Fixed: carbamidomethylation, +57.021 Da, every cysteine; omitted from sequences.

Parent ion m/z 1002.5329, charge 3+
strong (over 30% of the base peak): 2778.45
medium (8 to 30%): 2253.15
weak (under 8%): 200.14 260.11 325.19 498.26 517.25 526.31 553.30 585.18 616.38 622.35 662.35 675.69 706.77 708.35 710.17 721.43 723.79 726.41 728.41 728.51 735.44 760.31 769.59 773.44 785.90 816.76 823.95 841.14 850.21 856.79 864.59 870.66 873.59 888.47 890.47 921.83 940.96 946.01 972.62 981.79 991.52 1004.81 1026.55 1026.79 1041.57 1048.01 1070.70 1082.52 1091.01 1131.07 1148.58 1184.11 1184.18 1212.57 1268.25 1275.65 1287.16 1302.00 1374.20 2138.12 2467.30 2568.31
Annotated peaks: 200.14 = a2; 325.19 = b3; 622.35 = b6-H2O; 735.44 = b7-H2O; 972.62 = y9; 1275.65 = y23-H2O++; 2138.12 = y19; 2253.15 = y20; 2467.30 = y22; 2568.31 = y23; 2778.45 = y25
Proposed sequence: NIPITTIDSYIETSVECPKPGVIFAIK - 0.90
Modifications: only the fixed ones
Theoretical neutral mass: 3004.5831 Da
Mass error: -2.1 ppm
Explained intensity: 63%
Protein match: Lysosomal acid phosphatase (LOC113051633, A0A6P6KI97)

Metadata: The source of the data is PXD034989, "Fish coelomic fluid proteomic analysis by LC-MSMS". enzyme=trypsin. What were the spectra measured on? timsTOF Pro.